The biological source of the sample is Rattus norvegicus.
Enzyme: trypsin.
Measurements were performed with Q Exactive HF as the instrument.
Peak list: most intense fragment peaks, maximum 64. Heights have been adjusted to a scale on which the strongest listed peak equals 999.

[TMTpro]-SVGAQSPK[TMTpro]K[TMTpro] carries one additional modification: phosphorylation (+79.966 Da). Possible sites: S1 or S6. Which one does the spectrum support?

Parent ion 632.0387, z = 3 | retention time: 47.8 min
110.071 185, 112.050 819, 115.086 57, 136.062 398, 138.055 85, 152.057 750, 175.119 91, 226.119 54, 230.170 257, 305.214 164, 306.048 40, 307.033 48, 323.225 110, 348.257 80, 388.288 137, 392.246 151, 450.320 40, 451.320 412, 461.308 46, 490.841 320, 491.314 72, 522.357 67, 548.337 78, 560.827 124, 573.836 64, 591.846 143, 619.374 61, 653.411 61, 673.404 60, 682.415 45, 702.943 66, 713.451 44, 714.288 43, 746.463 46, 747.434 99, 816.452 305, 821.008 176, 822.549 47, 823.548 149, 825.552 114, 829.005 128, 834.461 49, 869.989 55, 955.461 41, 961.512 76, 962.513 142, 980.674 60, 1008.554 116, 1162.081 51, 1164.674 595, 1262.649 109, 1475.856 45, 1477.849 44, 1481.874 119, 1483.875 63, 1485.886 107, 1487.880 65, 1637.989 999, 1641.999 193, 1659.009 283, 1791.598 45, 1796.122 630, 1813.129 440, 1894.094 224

The modification resides on S6; written in full, [TMTpro]-SVGAQS[Phospho]PK[TMTpro]K[TMTpro]. With the modification on S6 there is a fit to b1 at 392.246, b3 at 548.337 and b5 at 747.434; with it on S1 there is not.

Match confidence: 99%
Identified fragments: 451.320 is y1, 490.841 is y3^2, 816.452 is b6-H3PO4, 1894.094 is parent, 305.214 is tag ion, 392.246 is b1, 747.434 is b5, 548.337 is b3, 491.314 is b2, 702.943 is y8-H3PO4^2, 653.411 is y7-H3PO4^2, 619.374 is b4, 980.674 is y3, 673.404 is b8-H3PO4^2